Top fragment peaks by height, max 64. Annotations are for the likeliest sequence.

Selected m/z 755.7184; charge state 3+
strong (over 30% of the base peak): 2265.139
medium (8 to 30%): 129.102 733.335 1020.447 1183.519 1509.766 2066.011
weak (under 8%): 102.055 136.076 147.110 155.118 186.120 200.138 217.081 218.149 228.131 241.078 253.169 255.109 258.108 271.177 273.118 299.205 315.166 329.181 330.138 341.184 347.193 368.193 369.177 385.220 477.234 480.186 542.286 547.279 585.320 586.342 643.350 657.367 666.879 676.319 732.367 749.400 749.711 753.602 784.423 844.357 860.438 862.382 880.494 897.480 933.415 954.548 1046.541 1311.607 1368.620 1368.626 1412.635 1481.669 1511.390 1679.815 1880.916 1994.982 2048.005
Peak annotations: [(147.11, "y1"), (218.15, "y2"), (347.19, "y3"), (547.28, "y5"), (676.32, "y6"), (733.34, "y7"), (862.38, "y8"), (933.42, "y9"), (1020.45, "y10"), (1183.52, "y11"), (1311.61, "y12"), (1368.63, "y13"), (1880.92, "y18"), (1994.98, "y19"), (2066.01, "y20"), (200.14, "b2"), (271.18, "b3"), (385.22, "b4"), (784.42, "b8"), (954.55, "b10"), (666.88, "b13++"), (2048.01, "b20"), (129.10, "y1-H2O"), (329.18, "y3-H2O"), (844.36, "y8-H2O"), (732.37, "y14-H2O++"), (253.17, "b3-H2O"), (368.19, "b4-NH3"), (880.49, "b9-NH3"), (749.71, "p-H2O+++"), (2265.14, "p"), (255.11, "internal-ANS-H2O"), (258.11, "internal-AEG"), (273.12, "internal-ANS"), (315.17, "internal-NSL"), (102.06, "imm(E)"), (136.08, "imm(Y)")]
Proposed peptide: AKANSLAQLGKYSAEGEAEEAK (firm, 99%)
Modified residues: none
Elemental formula: C96H157N27O36
Calculated monoisotopic mass: 2264.1285 Da
Precursor error: +2.2 ppm
Share of listed intensity explained: 80%
Bond coverage: 16 of 21
Neutral mass: 2264.133 Da

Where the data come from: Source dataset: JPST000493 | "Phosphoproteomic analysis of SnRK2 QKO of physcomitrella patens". Conditions of this sample: organism: Physcomitrella patens. The digest was prepared with trypsin. Note that the instrument was TripleTOF 5600.